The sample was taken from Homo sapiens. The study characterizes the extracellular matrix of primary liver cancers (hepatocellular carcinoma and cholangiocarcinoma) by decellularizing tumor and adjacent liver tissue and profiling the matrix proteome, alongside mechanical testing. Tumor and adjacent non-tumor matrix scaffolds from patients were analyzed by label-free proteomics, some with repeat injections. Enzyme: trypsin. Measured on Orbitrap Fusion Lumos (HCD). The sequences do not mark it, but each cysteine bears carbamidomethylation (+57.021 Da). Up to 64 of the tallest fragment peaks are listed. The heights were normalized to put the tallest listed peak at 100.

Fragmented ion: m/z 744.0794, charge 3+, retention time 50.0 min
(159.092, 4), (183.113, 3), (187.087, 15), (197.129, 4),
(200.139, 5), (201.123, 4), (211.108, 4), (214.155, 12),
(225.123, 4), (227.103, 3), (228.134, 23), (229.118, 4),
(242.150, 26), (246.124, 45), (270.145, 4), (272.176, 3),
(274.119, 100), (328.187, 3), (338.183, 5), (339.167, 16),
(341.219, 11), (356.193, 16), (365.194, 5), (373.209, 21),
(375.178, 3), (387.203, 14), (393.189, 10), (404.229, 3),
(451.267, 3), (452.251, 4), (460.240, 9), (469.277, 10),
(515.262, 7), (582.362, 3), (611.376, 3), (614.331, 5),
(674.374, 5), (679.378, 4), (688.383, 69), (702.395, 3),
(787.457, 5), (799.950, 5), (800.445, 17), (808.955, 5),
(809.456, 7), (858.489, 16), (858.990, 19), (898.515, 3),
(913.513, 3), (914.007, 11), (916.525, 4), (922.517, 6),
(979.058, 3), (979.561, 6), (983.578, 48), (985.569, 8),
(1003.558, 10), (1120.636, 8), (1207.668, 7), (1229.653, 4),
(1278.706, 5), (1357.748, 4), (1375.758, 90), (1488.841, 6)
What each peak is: 373.209 -> y3 +PEK, 460.240 -> y4 +S, 674.374 -> y6 +TL, 787.457 -> y7 +L, 983.578 -> y9 +PV, 1120.636 -> y10 +H, 1207.668 -> y11 +S, 1278.706 -> y12 +A, 1375.758 -> y13 +P, 688.383 -> y13++, 1488.841 -> y14 +I, 808.955 -> y15++ +Q, 858.489 -> y16++ +V, 922.517 -> y17++ +Q, 979.058 -> y18++ +I, 274.119 -> b2 +SW, 387.203 -> b3 +I, 515.262 -> b4 +Q, 614.331 -> b5 +V, 1357.748 -> y13-H2O, 679.378 -> y13-H2O++, 799.950 -> y15-H2O++, 800.445 -> y15-NH3++, 913.513 -> y17-H2O++, 914.007 -> y17-NH3++, 1229.653 -> b11-H2O, 246.124 -> a2, 183.113 -> int. LS-H2O, 197.129 -> int. PV, 200.139 -> int. QV-CO, 201.123 -> int. LS, 214.155 -> int. IQ-CO, 227.103 -> int. PE, 228.134 -> int. QV, 242.150 -> int. IQ, 341.219 -> int. IQV, 356.193 -> int. QVQ, 393.189 -> int. PASH, 469.277 -> int. IQVQ, 611.376 -> int. PVLTLS, 159.092 -> W immonium, 809.456 -> y15++ M+1, 858.990 -> y16++ M+1, 979.561 -> y18++ M+1
Top candidate: SWIQVQIPASHPVLTLSPEK
Estimated confidence: 99%
Mods: none | Molecular formula: C103H164N26O29 | Error: +0.3 ppm | Share of listed intensity explained: 87% | Cleavages seen: 14 of 19 | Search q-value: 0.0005 | Protein: Fc receptor-like protein 5 (FCRL5, Q96RD9)